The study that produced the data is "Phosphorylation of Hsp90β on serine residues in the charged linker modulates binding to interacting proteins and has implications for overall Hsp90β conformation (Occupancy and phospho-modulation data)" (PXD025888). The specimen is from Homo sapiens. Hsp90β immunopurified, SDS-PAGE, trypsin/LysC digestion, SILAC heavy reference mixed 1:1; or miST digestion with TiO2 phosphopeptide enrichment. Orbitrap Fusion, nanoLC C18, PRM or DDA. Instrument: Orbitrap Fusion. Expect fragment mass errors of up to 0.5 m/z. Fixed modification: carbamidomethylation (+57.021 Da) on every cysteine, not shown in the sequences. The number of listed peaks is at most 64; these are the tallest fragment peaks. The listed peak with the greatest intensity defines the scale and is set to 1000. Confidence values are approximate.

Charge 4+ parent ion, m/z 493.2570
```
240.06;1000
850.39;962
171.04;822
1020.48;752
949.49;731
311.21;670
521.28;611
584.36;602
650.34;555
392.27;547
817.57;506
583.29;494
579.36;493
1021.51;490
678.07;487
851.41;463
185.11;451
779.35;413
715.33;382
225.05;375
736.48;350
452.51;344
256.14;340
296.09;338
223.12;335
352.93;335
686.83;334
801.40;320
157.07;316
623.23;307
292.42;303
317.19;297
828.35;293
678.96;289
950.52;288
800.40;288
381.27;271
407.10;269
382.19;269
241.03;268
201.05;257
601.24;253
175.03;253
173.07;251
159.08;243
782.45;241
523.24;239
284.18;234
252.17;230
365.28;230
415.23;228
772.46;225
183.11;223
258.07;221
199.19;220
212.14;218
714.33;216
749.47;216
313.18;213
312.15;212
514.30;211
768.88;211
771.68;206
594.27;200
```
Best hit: GIEQAVQSHAVAEEEAR(+10.01)K(+8.01)
How sure: confident
Alternatives: none in contention
PTMs: a heavy SILAC label on R17 and a heavy SILAC label on K18; Error: +0.3 ppm; Backbone bonds with an ion: 12 of 17; Protein: MICOS complex subunit MIC60 (IMMT, Q16891); Location: 548-565; Precursor neutral mass: 1968.999 Da; Residues whose order the peaks leave open: G1-I2, E3-A5, A16-K18
Labelled peaks: 171.04 (b2), 392.27 (y3), 521.28 (y4), 579.36 (y10^2+), 623.23 (y11^2+), 650.34 (y5), 686.83 (y12^2+), 736.48 (y13^2+), 779.35 (y6), 850.39 (y7), 851.41 (y7 iso1), 949.49 (y8), 1020.48 (y9)